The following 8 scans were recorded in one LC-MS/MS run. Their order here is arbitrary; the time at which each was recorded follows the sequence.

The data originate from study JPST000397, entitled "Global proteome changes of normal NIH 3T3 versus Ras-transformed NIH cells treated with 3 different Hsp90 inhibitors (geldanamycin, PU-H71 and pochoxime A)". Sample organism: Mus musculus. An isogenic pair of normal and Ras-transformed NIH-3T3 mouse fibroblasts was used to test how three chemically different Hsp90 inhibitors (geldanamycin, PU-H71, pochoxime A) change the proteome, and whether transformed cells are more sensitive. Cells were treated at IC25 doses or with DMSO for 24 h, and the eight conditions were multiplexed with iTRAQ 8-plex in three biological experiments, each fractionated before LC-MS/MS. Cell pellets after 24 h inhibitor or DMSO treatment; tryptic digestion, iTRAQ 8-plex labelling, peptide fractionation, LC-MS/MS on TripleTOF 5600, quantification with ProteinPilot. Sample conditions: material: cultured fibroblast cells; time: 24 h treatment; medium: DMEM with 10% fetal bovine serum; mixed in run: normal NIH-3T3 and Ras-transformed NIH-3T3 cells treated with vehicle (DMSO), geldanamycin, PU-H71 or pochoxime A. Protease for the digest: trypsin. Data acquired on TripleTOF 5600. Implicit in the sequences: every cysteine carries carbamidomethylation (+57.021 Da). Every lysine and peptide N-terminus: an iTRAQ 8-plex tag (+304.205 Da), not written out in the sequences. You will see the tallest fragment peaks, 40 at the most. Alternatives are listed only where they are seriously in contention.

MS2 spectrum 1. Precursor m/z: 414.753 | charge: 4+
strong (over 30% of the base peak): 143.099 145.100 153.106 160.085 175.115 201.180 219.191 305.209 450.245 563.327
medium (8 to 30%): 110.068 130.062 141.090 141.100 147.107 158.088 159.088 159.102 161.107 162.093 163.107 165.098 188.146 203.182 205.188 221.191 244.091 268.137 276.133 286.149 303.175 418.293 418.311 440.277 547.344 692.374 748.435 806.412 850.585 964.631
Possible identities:
1. LKNELFQR (confidence 0.99)
Peak assignments: 450.245 [y3]; 563.327 [y4]; 305.209 [whole tag]; 175.115 [y1]; 286.149 [y2-NH3]; 418.293 [b1]; 303.175 [y2]; 964.631 [b3]; 850.585 [b2]; 547.344 [b4++]; 806.412 [y6]; 692.374 [y5]
tR = 28.2 min

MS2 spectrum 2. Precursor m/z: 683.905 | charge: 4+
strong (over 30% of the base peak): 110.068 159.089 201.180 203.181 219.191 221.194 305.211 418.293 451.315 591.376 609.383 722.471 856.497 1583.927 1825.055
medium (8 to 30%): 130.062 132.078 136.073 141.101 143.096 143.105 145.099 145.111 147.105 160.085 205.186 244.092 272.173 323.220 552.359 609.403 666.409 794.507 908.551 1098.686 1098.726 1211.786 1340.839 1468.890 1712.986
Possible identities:
1. LTFKLEQDQLWIGTK (confidence 0.99)
Peak assignments: 609.383 [y3]; 159.089 [imm W]; 451.315 [y1]; 856.497 [b9++]; 418.293 [b1]; 1583.927 [b8]; 722.471 [y4]; 1825.055 [b10]; 305.211 [whole tag]; 591.376 [y3-H2O]; 908.551 [y5]; 1098.726 [b4]; 552.359 [y2]; 1340.839 [b6]; 1468.890 [b7]; 1211.786 [b5]; 244.092 [int. QD]; 794.507 [int. TFKL]; 666.409 [b3]
tR = 42.3 min

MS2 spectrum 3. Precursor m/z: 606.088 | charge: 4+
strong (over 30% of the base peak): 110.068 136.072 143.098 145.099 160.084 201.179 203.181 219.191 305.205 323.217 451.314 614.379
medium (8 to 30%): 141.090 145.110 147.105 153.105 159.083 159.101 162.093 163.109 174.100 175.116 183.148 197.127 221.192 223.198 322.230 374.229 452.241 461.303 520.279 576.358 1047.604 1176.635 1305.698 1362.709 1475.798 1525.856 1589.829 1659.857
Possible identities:
1. M[Oxidation]YKEEGLNAFYK (confidence 0.99)
Peak assignments: 451.314 [y1]; 136.072 [imm Y]; 614.379 [y2]; 1589.829 [b8]; 1362.709 [b6]; 1305.698 [b5]; 1475.798 [b7]; 452.241 [b1]; 1047.604 [b3]; 1176.635 [b4]
tR = 29.7 min

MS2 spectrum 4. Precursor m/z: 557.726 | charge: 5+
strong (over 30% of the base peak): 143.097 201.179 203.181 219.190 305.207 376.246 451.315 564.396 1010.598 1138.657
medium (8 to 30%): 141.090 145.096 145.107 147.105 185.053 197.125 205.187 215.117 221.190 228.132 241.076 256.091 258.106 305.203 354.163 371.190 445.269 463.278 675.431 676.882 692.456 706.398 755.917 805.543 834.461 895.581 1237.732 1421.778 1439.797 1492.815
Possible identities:
1. ASKDQVDSAVQELLQLK (confidence 0.99)
Peak assignments: 451.315 [y1]; 376.246 [b1]; 1010.598 [b4]; 1138.657 [b5]; 564.396 [y2]; 1492.815 [b9-H2O]; 258.106 [int. QE]; 692.456 [y3]; 675.431 [y3-NH3]; 1421.778 [b8-H2O]; 895.581 [b3]; 228.132 [int. QV]; 676.882 [b7++]; 371.190 [int. QEL]; 805.543 [y4]; 755.917 [b9++]; 1237.732 [b6]; 1439.797 [b8]; 445.269 [b2-H2O]; 463.278 [b2]
tR = 45.8 min

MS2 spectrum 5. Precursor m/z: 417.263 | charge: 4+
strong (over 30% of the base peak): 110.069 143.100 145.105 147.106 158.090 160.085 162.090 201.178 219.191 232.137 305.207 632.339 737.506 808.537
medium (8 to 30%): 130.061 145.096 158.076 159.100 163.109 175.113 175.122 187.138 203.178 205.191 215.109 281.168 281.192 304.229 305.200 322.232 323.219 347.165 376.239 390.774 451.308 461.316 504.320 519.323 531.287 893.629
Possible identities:
1. KALLTLADGR (confidence 0.99)
Peak assignments: 232.137 [y2]; 737.506 [b1]; 808.537 [b2]; 632.339 [y6]; 158.090 [y1-NH3]; 347.165 [y3]; 461.316 [b3++]; 893.629 [a3]; 531.287 [y5]; 215.109 [y2-NH3]; 175.122 [y1]
tR = 31.7 min

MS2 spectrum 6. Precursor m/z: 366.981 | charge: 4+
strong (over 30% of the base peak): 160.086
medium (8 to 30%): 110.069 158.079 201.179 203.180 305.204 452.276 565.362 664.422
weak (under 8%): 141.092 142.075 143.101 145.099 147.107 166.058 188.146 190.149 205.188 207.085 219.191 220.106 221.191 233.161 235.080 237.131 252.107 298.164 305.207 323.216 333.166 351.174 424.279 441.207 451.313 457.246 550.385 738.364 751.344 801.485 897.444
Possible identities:
1. FLVHNVK (confidence 0.99)
Peak assignments: 110.069 [imm H]; 452.276 [b1]; 664.422 [b3]; 565.362 [b2]; 451.313 [y1]; 801.485 [b4]; 305.207 [whole tag]; 424.279 [a1]; 351.174 [int. VHN]; 550.385 [y2]
tR = 23.2 min

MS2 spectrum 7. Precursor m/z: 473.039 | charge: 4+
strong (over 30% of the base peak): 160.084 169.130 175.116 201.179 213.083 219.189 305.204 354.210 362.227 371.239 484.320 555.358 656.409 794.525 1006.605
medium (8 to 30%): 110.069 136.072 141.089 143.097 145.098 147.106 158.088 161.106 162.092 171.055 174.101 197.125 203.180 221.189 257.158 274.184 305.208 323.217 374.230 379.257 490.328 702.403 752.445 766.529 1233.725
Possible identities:
1. GKPDLNTALPVR (confidence 0.99)
Peak assignments: 371.239 [y3]; 175.116 [y1]; 1006.605 [b4]; 484.320 [y4]; 354.210 [y3-NH3]; 555.358 [y5]; 794.525 [b2]; 362.227 [b1]; 169.130 [int. PV-CO]; 213.083 [int. PD]; 656.409 [y6]; 766.529 [a2]; 197.125 [int. PV]; 305.208 [whole tag]; 752.445 [y7-H2O]; 257.158 [y2-NH3]; 274.184 [y2]; 158.088 [y1-NH3]; 1233.725 [b6]
tR = 25.3 min

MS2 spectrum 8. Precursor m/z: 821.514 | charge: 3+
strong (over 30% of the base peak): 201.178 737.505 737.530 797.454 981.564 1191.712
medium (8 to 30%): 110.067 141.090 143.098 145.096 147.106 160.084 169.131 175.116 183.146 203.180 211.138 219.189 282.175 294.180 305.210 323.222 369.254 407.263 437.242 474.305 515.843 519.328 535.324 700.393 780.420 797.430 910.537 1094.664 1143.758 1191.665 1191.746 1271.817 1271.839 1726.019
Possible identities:
1. KPPVLQPLALPPELSVR (confidence 0.99)
Peak assignments: 1191.712 [y11]; 797.454 [y7]; 737.505 [b1]; 981.564 [y9]; 535.324 [int. PPVLQ]; 294.180 [int. PPV]; 407.263 [int. PPVL]; 369.254 [b1++]; 780.420 [y7-NH3]; 175.116 [y1]; 305.210 [whole tag]; 1143.758 [b5]; 1094.664 [y10]; 910.537 [y8]; 474.305 [y4]; 515.843 [b4++]; 700.393 [y6]; 1271.839 [b6]; 1726.019 [y16]
tR = 40.7 min